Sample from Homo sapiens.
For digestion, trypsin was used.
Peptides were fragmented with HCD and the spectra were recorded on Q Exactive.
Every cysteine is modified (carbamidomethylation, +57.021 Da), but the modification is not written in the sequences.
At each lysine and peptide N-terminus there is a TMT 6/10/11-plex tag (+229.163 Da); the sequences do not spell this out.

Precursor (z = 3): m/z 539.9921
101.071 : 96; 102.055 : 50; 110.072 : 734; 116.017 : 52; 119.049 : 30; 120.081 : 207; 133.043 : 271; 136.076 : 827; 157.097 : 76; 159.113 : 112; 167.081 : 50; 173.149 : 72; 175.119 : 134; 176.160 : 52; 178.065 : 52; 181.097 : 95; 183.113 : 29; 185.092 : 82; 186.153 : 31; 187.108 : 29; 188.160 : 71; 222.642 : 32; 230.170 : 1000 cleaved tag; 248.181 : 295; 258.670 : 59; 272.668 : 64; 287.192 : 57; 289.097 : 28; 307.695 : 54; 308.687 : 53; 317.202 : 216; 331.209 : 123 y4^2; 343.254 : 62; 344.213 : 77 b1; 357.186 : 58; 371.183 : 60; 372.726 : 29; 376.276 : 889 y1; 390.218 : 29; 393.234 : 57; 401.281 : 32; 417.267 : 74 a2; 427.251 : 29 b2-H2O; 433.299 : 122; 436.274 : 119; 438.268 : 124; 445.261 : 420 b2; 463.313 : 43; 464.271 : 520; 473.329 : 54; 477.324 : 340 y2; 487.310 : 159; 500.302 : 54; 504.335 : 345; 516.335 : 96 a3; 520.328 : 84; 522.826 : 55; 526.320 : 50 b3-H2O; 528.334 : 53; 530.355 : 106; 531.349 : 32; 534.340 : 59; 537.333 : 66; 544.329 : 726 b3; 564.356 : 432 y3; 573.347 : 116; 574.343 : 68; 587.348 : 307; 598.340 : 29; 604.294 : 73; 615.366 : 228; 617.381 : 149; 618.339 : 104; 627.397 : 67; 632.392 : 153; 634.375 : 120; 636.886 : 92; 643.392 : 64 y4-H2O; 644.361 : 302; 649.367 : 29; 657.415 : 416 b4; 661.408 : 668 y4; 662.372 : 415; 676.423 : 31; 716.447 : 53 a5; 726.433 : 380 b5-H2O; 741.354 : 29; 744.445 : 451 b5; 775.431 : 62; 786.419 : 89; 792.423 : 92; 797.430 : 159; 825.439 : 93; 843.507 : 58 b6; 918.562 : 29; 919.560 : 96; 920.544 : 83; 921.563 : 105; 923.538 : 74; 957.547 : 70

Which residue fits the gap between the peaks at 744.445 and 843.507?
They sit 99.062 apart, and that matches valine (V) (residue mass 99.068).

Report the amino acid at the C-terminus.
Lysine, symbol K.

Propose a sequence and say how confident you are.
1. NTVISVNPSTK [99%]

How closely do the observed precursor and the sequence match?
That is an error of +2.6 ppm, since the calculated m/z is 539.9907.